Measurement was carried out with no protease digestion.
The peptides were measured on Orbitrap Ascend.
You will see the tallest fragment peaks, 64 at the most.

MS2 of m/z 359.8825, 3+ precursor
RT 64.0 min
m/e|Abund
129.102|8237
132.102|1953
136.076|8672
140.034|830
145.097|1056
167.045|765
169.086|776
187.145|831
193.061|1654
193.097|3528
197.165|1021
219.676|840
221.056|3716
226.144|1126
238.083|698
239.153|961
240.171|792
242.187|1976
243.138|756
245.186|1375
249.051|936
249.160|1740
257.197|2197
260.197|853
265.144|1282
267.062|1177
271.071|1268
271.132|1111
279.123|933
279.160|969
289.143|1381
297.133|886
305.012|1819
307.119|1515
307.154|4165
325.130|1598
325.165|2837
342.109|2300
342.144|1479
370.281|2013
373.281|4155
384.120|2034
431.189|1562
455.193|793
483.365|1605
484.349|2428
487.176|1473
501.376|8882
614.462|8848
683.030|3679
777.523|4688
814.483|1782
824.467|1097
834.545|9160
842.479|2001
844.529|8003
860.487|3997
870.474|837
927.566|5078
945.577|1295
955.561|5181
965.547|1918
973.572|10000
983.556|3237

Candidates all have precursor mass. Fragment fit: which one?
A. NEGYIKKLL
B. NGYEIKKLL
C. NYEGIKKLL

NEGYIKKLL (A).

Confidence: 99%
Ions assigned:
ion	m/z
y1	132.10
y2	245.19
y3	373.28
y3(2+)	187.15
y4	501.38
y5	614.46
y6	777.52
y7	834.55
y4-H2O	483.37
y4-NH3	484.35
y8-H2O	945.58
int. IKK	370.28
Imm-Y	136.08